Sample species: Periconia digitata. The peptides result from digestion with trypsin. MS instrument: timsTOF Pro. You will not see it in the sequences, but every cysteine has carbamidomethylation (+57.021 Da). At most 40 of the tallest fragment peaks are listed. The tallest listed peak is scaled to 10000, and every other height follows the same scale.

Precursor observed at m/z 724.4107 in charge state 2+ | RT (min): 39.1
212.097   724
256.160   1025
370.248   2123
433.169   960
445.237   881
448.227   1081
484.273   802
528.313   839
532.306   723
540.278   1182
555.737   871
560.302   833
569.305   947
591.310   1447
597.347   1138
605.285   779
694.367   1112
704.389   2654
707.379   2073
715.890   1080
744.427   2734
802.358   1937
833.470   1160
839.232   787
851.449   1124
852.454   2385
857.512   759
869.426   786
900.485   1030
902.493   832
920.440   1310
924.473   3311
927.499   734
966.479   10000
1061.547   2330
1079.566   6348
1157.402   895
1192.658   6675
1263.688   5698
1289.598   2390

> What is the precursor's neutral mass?
Using (m/z − 1.00728) × 2, the mass is 1446.807 Da.

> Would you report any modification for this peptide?
No, there is none to report.

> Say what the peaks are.
256.16 b3; 445.24 y4-H2O; 540.28 y9^2; 591.31 y5; 597.35 b6; 704.39 y6; 715.89 parent-NH3^2; 744.43 b7; 851.45 y7; 857.51 b8; 966.48 y8; 1061.55 y9-H2O; 1079.57 y9; 1192.66 y10; 1263.69 y11

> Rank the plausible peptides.
ALAILDFLQTSQK
ID confidence: 99%